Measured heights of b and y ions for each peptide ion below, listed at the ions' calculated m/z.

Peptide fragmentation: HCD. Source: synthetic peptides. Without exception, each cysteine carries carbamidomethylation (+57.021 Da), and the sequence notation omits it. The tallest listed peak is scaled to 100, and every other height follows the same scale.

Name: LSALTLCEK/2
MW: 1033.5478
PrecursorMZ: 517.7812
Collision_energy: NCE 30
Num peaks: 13
147.113 17 y1
201.123 60 b2
272.160 23 b3
276.155 10 y2
382.205 5 y6(2+)
385.245 2 b4
436.186 31 y3
461.239 2 y8(2+)
549.270 31 y4
650.318 95 y5
763.402 53 y6
834.439 100 y7
921.471 80 y8

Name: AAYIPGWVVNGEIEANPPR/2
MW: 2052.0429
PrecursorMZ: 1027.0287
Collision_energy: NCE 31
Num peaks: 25
143.081 2 b2
175.119 3 y1
272.172 3 y2
306.145 100 b3
369.224 35 y3
419.229 8 b4
483.267 7 y4
516.282 1 b5
554.305 10 y5
573.303 1 b6
683.347 10 y6
759.382 3 b7
796.431 11 y7
817.918 36 y15(2+)
858.451 2 b8
874.460 6 y16(2+)
925.474 5 y8
957.519 1 b9
982.495 17 y9
1096.538 27 y10
1195.607 32 y11
1294.675 18 y12
1480.754 3 y13
1537.776 3 y14
1634.828 27 y15

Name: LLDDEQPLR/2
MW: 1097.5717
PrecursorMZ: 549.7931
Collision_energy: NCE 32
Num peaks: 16
175.119 6 y1
227.175 15 b2
288.203 1 y2
342.202 3 b3
385.256 20 y3
457.229 2 b4
493.251 1 y8(2+)
513.314 11 y4
586.272 1 b5
642.357 16 y5
714.330 1 b6
757.384 22 y6
811.383 1 b7
872.411 100 y7
924.467 1 b8
985.495 17 y8

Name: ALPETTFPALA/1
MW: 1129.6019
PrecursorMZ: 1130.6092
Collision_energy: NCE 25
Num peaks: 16
185.128 1 b2
203.139 3 y2
274.176 1 y3
282.181 7 b3
371.229 67 y4
512.271 9 b5
518.297 43 y5
613.319 20 b6
619.345 7 y6
720.393 6 y7
760.388 100 b7
857.440 20 b8
928.477 32 b9
946.488 68 y9
1041.562 38 b10
1059.572 2 y10

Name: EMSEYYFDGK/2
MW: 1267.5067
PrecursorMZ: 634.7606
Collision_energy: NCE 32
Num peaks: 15
147.113 9 y1
204.134 81 y2
261.090 19 b2
315.150 1 y5(2+)
319.161 81 y3
348.122 4 b3
396.682 2 y6(2+)
466.230 93 y4
477.165 1 b4
629.293 100 y5
640.228 1 b5
792.356 92 y6
921.399 22 y7
1008.431 78 y8
1139.471 4 y9

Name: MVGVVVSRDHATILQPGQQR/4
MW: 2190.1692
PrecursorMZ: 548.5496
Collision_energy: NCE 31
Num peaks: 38
175.119 3 y1
231.116 10 b2
288.138 3 b3
293.159 29 y5(2+)
303.178 2 y2
357.188 1 y6(2+)
384.538 1 b11(3+)
387.206 3 b4
413.730 1 y7(2+)
418.220 2 b12(3+)
431.236 4 y3
455.915 1 b13(3+)
486.274 1 b5
488.258 11 y4
493.610 1 b14(3+)
507.274 1 y13(3+)
540.785 2 b10(2+)
569.308 2 y15(3+)
576.303 7 b11(2+)
585.310 100 y5
602.331 1 y16(3+)
624.844 6 y11(2+)
626.827 23 b12(2+)
654.361 3 y18(3+)
683.369 17 b13(2+)
687.383 1 y19(3+)
713.369 6 y6
739.911 12 b14(2+)
803.940 4 b15(2+)
826.453 2 y7
853.458 1 y15(2+)
902.992 1 y16(2+)
939.537 1 y8
943.503 1 b9
1040.585 1 y9
1080.562 1 b10
1151.599 1 b11
1248.681 1 y11

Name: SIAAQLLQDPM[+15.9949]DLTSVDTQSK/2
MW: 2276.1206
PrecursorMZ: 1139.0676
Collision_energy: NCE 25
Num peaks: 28
147.113 5 y1
201.123 5 b2
234.145 14 y2
272.160 20 b3
343.198 15 b4
362.203 8 y3
463.251 22 y4
471.256 25 b5
578.278 59 y5
584.340 52 b6
677.346 14 y6
697.424 22 b7
764.378 32 y7
825.483 19 b8
847.401 4 y15(2+)
865.426 28 y8
903.943 4 y16(2+)
940.510 37 b9
967.972 6 y17(2+)
978.510 13 y9
1003.491 8 y18(2+)
1093.537 8 y10
1337.625 100 y12
1412.709 7 b13
1452.652 59 y13
1580.711 34 y14
1693.795 21 y15
1806.879 9 y16

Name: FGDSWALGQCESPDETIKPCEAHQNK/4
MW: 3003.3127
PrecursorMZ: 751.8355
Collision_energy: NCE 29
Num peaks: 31
147.113 6 y1
205.097 7 b2
261.156 7 y2
320.124 11 b3
389.214 6 y3
407.156 9 b4
492.222 12 y8(2+)
526.273 9 y4
556.267 54 y14(3+)
556.269 54 y9(2+)
585.277 8 y15(3+)
593.235 5 b5
597.310 7 y5
612.811 4 y10(2+)
663.335 11 y11(2+)
664.273 17 b6
681.635 8 y17(3+)
724.321 5 y18(3+)
727.856 20 y12(2+)
777.357 19 b7
781.023 4 y20(3+)
785.370 17 y13(2+)
833.896 100 y14(2+)
877.412 52 y15(2+)
941.934 19 y16(2+)
962.437 5 b9
983.436 42 y8
1021.949 24 y17(2+)
1111.531 9 y9
1114.489 8 y19(2+)
1325.663 3 y11

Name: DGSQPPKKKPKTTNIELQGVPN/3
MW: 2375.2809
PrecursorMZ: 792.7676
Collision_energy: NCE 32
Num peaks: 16
133.061 7 y1
173.056 1 b2
230.114 100 y2
260.088 3 b3
329.182 2 y3
388.146 2 b4
485.199 2 b5
754.415 2 b14(2+)
810.957 3 b15(2+)
838.442 3 b8
875.478 9 b16(2+)
932.020 7 b17(2+)
966.537 2 b9
996.050 4 b18(2+)
1024.560 19 b19(2+)
1074.095 27 b20(2+)

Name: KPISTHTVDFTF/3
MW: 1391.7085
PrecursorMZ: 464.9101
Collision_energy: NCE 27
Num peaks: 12
166.086 100 y1
226.155 2 b2
267.134 15 y2
339.239 3 b3
383.216 8 b7(2+)
432.751 6 b8(2+)
490.264 73 b9(2+)
563.798 36 b10(2+)
614.322 23 b11(2+)
664.378 3 b6
979.521 6 b9
1126.589 2 b10

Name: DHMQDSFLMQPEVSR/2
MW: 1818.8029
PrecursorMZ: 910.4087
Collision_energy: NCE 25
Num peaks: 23
175.119 8 y1
253.093 69 b2
262.151 16 y2
361.219 3 y3
384.134 40 b3
512.192 23 b4
587.315 100 y5
627.219 22 b5
714.251 10 b6
715.373 48 y6
784.366 3 y13(2+)
846.414 47 y7
852.895 32 y14(2+)
861.320 16 b7
959.498 31 y8
974.404 35 b8
1105.444 31 b9
1106.566 16 y9
1193.598 28 y10
1233.503 50 b10
1308.625 28 y11
1436.684 24 y12
1567.724 14 y13

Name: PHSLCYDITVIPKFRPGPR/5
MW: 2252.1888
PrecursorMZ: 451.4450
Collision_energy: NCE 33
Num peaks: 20
175.119 11 y1
235.119 38 b2
298.136 6 b5(2+)
318.859 4 y8(3+)
322.151 16 b3
356.554 3 y9(3+)
423.259 4 y11(3+)
426.246 7 y4
429.259 4 y7(2+)
435.235 10 b4
460.954 3 y12(3+)
477.785 100 y8(2+)
534.327 47 y9(2+)
583.861 41 y10(2+)
595.266 12 b5
634.385 83 y11(2+)
690.927 12 y12(2+)
748.441 18 y13(2+)
873.356 6 b7
954.563 5 y8